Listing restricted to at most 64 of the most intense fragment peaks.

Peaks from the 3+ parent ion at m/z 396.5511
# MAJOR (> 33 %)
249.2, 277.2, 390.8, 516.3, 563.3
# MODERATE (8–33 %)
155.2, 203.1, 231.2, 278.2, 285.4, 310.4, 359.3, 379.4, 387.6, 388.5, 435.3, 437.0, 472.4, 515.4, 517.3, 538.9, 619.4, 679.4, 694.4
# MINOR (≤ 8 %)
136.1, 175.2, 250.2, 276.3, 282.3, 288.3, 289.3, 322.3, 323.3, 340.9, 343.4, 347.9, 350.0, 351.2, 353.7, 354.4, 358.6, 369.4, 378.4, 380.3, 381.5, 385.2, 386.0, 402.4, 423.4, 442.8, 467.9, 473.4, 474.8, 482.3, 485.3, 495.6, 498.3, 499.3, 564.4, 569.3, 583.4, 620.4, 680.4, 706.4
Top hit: RPDLSFEVPK (strong, 95%)
Mods: none
Calculated monoisotopic mass: 1186.6346 Da
Error: -2.6 ppm
Bond coverage: 7 of 9
Explained peaks: b5²⁺ 285.4, y5²⁺ 310.4, y3 343.4, b3 369.4, precursor-H2O³⁺ 390.8, y8²⁺ 467.9, y4 472.4, y4 iso1 473.4, b4 482.3, y9²⁺ 516.3, b5 569.3, y5 619.4, y5 iso1 620.4, y6 706.4

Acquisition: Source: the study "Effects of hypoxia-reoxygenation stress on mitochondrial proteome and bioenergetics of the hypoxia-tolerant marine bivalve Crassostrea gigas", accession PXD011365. The sample was taken from Magallana gigas. Sample conditions: material: gill mitochondria; extract: phosphoprotein-enriched mitochondrial proteins. Protein digestion was performed with trypsin. Fragment masses are of low resolution, good to about 0.5 m/z.